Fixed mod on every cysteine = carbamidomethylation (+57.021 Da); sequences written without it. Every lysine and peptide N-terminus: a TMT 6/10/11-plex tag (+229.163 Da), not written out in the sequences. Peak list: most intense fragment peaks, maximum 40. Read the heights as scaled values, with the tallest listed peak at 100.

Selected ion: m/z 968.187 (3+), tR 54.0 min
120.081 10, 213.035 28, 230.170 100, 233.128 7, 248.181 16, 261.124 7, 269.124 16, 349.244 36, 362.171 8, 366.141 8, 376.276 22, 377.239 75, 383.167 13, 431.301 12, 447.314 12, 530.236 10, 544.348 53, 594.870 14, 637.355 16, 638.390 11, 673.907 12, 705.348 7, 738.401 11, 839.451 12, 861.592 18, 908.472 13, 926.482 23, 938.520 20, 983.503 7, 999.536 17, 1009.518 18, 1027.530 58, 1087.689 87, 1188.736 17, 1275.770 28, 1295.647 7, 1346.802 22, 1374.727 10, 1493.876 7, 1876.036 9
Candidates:
- FPYTTSTPGNNFASTPEGKAK, probability 99%
Modified residues: only the fixed ones | Molecular formula: C123[13C]12H207N28[15N]3O39 | Theoretical neutral mass: 2901.5481 Da | Backbone bonds with an ion: 15 of 20
Annotated peaks:
120.081 10 "imm(F)", 213.035 28 "unknown", 230.170 100 "cleaved tag", 233.128 7 "int PY-28", 248.181 16 "unknown", 261.124 7 "int PY", 269.124 16 "int PGN", 349.244 36 "a1", 362.171 8 "int PYT", 366.141 8 "unknown", 376.276 22 "y1", 377.239 75 "b1", 383.167 13 "int PGNN", 431.301 12 "y4^2+", 447.314 12 "y2", 530.236 10 "int PGNNF", 544.348 53 "y6^2+", 594.870 14 "y7^2+", 637.355 16 "b3", 638.390 11 "y8^2+", 673.907 12 "y9^2+", 705.348 7 "unknown", 738.401 11 "b4", 839.451 12 "b5", 861.592 18 "y4", 908.472 13 "b6-18", 926.482 23 "b6", 938.520 20 "y14^2+", 983.503 7 "unknown", 999.536 17 "a7", 1009.518 18 "b7-18", 1027.530 58 "b7", 1087.689 87 "y6", 1188.736 17 "y7", 1275.770 28 "y8", 1295.647 7 "b10", 1346.802 22 "y9", 1374.727 10 "unknown", 1493.876 7 "y10", 1876.036 9 "y14"

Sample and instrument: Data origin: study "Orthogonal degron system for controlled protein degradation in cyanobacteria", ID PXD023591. Organism: Synechococcus elongatus PCC 7942 = FACHB-805. The study installs and optimizes an orthogonal degron system for inducible, controlled protein degradation in the cyanobacterium Synechococcus elongatus PCC 7942. Proteome-wide effects were assessed by TMT-labelled quantitative proteomics comparing uninduced cultures with cultures induced for 2 h and 4 h, three replicates each, all multiplexed in one run. Recorded for this sample: strain: PCC 7942; method: TMT labelling, nanoLC-MS/MS Q Exactive HF-X, HCD DDA; mixed conditions: uninduced, 2 h induced, 4 h induced degron system (3 replicates each). Protease used: trypsin.